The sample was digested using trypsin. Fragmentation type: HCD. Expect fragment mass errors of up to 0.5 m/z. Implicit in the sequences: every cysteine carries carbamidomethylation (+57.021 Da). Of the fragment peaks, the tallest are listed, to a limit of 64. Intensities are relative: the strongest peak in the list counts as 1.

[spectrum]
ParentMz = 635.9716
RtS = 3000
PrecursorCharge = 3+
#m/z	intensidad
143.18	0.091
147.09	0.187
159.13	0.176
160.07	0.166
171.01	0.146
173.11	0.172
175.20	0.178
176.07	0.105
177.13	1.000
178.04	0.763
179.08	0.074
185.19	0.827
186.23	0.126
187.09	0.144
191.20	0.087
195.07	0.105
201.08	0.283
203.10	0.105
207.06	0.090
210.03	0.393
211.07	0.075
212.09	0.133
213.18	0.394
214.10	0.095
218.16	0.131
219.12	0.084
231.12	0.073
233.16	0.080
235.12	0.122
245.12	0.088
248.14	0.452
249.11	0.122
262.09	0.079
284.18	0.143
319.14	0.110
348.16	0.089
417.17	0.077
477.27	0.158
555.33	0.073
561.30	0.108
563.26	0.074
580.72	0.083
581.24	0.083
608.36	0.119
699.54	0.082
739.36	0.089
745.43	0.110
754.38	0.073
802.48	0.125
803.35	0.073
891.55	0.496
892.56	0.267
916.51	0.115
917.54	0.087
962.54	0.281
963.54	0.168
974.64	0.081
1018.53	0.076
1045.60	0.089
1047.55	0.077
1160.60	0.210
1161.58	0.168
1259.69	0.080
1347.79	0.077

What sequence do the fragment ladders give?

The precursor, m/z 635.9716 with charge state 3+, has neutral mass 1904.893 Da.

From a start of water plus a proton (19.018), the y ions read from the C-terminal end:
y1 147.09: +128.07 = K/Q
y2 218.16: +71.07 = A
y3 319.14: +100.98 = T
y5 477.27: +158.13 = a gap that may be A + S, or G + T (this step gives no order)
y6 608.36: +131.09 = M
y7 745.43: +137.07 = H
y8 802.48: +57.05 = G
y9 916.51: +114.03 = N
y10 1045.60: +129.09 = E
y11 1160.60: +115.00 = D
y12 1259.69: +99.09 = V
Mass difference, last y ion to MH+: 646.21 = a gap of unknown composition

b series (read from the N-terminus; start 1.007, a proton):
b2 213.18: +212.17 = a gap that may be D + P, or L/I + V (this step gives no order)
b3 284.18: +71.00 = A

The complement of y 1259.69 lies 363.04 from b 284.18: a gap of unknown composition

What the steps support is <212.17>A<363.04>VDENGHM<158.13>TA(K/Q); they leave the rest open.

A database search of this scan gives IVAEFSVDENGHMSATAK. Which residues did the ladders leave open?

IV accounts for the 212.17 gap (calc. 212.152).
EFS accounts for the 363.04 gap (calc. 363.143).
SA accounts for the 158.13 gap (calc. 158.069).
Calculated mass 1904.894 Da; observed 1904.893 Da.

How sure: secure
Labelled peaks: 147.09 is y1, 218.16 is y2, 319.14 is y3, 477.27 is y5, 608.36 is y6, 745.43 is y7, 802.48 is y8, 916.51 is y9, 1045.60 is y10, 1160.60 is y11, 580.72 is y11^2, 1259.69 is y12, 213.18 is b2, 284.18 is b3, 201.08 is y2-17, 195.07 is b2-18, 185.19 is a2, 803.35 is y8 M+1